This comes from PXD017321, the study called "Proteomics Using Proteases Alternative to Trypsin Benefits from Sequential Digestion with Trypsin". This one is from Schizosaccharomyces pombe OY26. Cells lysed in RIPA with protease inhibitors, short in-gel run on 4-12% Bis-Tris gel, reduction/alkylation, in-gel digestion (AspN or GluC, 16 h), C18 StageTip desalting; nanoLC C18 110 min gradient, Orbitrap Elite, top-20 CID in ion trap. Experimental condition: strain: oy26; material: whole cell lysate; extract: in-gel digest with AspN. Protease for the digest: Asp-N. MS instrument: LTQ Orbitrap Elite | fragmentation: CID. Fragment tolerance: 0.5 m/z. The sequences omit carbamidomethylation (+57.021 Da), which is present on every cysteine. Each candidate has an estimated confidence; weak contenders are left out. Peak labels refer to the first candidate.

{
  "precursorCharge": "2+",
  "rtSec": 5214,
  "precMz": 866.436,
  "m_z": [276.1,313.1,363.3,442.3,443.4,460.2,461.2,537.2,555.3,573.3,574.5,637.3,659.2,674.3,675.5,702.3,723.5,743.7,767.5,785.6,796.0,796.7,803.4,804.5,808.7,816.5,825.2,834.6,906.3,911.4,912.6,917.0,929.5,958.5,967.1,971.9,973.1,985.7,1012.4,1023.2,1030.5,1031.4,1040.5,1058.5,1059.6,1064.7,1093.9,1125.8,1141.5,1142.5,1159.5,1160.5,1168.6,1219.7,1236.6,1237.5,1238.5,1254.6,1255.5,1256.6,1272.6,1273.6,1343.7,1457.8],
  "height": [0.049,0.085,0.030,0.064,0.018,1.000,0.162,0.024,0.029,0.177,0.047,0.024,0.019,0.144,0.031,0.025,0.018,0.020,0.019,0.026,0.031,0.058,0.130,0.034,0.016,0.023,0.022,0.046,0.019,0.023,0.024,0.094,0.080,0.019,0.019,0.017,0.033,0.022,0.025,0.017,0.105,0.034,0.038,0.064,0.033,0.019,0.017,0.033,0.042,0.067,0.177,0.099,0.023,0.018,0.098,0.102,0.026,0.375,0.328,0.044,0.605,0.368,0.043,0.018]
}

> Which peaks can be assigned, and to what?
m/z 276.1: y2 +KE
m/z 363.3: y3 +S
m/z 674.3: y6 +TLP
m/z 803.4: y7 +E
m/z 1030.5: y9 +NI
m/z 1272.6: y11 +LE
m/z 1343.7: y12 +A
m/z 702.3: b7
m/z 816.5: b8 +N
m/z 929.5: b9 +I
m/z 1058.5: b10 +E
m/z 911.4: b9-H2O
m/z 1040.5: b10-H2O
m/z 1254.6: b12-H2O
m/z 460.2: y4 or b5
m/z 573.3: b6 or y5
m/z 1159.5: y10 or b11
m/z 804.5: y7 M+1
m/z 1031.4: y9 M+1
m/z 1059.6: b10 M+1
m/z 1255.5: b12-H2O M+1
m/z 1273.6: y11 M+1

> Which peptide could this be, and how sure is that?
DTTAALENIETLPSKE
Match probability: 99%

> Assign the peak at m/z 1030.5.
The peak at m/z 1030.5 is y9: the last 9 residues (NIETLPSKE), charge 1+.

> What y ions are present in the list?
y2, y3, y6, y7, y9, y11 and y12.

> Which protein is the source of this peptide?
Sulfite reductase [NADPH] subunit beta (sir1, Q1K9C2), residues 186 to 201.